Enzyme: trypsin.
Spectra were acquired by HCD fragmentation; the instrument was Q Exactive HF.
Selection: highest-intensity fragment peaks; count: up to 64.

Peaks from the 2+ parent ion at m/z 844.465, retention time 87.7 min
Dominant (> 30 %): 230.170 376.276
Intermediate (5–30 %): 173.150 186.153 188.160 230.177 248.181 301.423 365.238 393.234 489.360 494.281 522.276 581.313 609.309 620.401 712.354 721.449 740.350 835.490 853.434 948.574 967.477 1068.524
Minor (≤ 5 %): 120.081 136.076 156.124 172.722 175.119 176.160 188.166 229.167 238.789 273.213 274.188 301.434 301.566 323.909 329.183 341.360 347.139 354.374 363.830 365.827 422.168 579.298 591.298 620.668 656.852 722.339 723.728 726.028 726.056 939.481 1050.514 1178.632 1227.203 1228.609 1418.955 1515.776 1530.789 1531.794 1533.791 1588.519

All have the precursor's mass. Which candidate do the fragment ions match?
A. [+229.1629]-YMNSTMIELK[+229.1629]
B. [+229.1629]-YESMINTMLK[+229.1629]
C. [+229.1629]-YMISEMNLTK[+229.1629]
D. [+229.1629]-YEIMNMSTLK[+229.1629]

Selected: B, [+229.1629]-YESMINTMLK[+229.1629]. Counting the matched b and y ions gives 3 for A, 13 for B, 4 for C and 4 for D.

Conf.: very high, 99%
Fragment matches:
ion	m/z
immonium Y	136.076
whole tag	230.170
internal INT	329.183
internal NTM	347.139
a1	365.238
y1	376.276
b1	393.234
y2	489.360
a2	494.281
b2	522.276
a3	581.313
b3-H2O	591.298
b3	609.309
y3	620.401
a4	712.354
y4	721.449
b4-H2O	722.339
b4	740.350
y5	835.490
b5	853.434
a6	939.481
y6	948.574
b6	967.477
b7-H2O	1050.514
b7	1068.524